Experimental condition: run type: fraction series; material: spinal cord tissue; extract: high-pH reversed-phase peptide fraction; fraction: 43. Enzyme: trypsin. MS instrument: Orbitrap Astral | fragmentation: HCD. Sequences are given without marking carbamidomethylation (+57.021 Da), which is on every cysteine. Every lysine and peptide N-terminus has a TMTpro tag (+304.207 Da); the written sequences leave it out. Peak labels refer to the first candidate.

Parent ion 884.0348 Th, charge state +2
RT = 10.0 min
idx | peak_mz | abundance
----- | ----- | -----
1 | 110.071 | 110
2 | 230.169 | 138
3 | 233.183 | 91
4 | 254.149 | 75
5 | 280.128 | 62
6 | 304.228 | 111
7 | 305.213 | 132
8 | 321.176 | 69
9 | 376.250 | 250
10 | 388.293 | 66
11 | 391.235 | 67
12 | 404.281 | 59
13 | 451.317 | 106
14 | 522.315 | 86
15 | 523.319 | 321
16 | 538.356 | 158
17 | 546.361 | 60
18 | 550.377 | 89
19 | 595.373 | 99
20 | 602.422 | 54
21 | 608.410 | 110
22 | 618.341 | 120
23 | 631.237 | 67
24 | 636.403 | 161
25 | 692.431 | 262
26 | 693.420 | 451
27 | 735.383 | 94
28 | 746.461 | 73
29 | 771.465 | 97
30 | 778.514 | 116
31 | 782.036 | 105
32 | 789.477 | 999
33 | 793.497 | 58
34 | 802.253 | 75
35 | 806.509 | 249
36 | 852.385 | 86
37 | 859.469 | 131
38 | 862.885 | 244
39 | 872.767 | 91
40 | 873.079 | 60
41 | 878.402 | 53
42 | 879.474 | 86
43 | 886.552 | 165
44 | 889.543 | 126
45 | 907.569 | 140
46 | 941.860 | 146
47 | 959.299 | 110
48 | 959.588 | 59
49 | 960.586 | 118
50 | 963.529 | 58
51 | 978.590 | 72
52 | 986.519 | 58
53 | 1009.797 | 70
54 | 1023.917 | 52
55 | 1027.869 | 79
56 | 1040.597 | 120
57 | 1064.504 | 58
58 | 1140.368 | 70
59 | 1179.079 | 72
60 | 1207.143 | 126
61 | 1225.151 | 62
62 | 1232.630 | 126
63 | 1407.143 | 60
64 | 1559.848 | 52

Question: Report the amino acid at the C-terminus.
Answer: K = lysine.

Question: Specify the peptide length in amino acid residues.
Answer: It has 12 residues.

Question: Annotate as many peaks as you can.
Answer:
451.317	y_1 +K
538.356	y_2 +S
595.373	y_3 +G
692.431	y_4 +P
789.477	y_5 +P
376.250	b_1 +A
523.319	b_2 +F
636.403	b_3 +L
693.420	b_4 +G
806.509	b_5 +L
907.569	b_6 +T
978.590	b_7 +A
771.465	y_5-H2O
889.543	b_6-H2O
960.586	b_7-H2O
608.410	a_3
778.514	a_5
305.213	intact tag

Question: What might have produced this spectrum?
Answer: AFLGLTAPPGSK
P(correct): 0.99